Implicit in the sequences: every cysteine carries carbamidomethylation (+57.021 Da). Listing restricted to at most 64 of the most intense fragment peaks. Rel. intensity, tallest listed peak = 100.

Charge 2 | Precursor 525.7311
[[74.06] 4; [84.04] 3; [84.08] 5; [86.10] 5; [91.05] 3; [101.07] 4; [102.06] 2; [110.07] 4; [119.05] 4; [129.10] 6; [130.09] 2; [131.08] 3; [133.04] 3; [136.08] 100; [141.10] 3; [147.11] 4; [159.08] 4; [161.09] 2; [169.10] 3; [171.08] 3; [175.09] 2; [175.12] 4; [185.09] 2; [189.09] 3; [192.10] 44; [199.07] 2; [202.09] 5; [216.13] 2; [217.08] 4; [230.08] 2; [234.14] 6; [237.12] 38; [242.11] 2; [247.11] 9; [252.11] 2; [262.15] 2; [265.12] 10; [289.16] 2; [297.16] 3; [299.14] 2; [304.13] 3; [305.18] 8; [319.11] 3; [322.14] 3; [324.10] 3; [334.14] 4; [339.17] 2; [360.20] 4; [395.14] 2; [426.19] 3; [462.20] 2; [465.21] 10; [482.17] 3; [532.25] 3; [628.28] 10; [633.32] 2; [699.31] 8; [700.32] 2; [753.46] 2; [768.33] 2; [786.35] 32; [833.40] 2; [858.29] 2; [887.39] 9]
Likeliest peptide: YTSAYCASK
How sure: confident, 99%
Lower-ranked matches: none
Chemical formula: C45H67N11O16S
Monoisotopic mass: 1049.4488 Da
Explained intensity: 70%
Bonds covered: 8 of 8
From protein: NAD-dependent epimerase/dehydratase family protein (MXAN_1416, Q1DCF0)
Location: 146-154
Fragment annotation: 74.06 = imm(T), 84.08 = imm(K-NH3), 129.10 = y1-H2O, 130.09 = y1-NH3, 131.08 = internal-SA-CO, 133.04 = imm(C(cam)), 136.08 = imm(Y), 147.11 = y1, 159.08 = internal-SA, 161.09 = internal-TS-CO, 171.08 = internal-TS-H2O, 189.09 = internal-TS, 216.13 = y2-H2O, 234.14 = y2, 237.12 = a2, 247.11 = b2-H2O, 265.12 = b2, 304.13 = internal-SAY-H2O, 305.18 = y3, 319.11 = internal-CAS, 322.14 = internal-SAY, 324.10 = internal-YC, 334.14 = b3-H2O, 395.14 = internal-AYC, 465.21 = y4, 482.17 = internal-SAYC, 628.28 = y5, 699.31 = y6, 768.33 = y7-H2O, 786.35 = y7, 887.39 = y8

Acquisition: The sample comes from Myxococcus xanthus DK 1622. The sample: strain: DK1622 derivative. The protein sample was treated with trypsin for digestion. MS used: Q Exactive.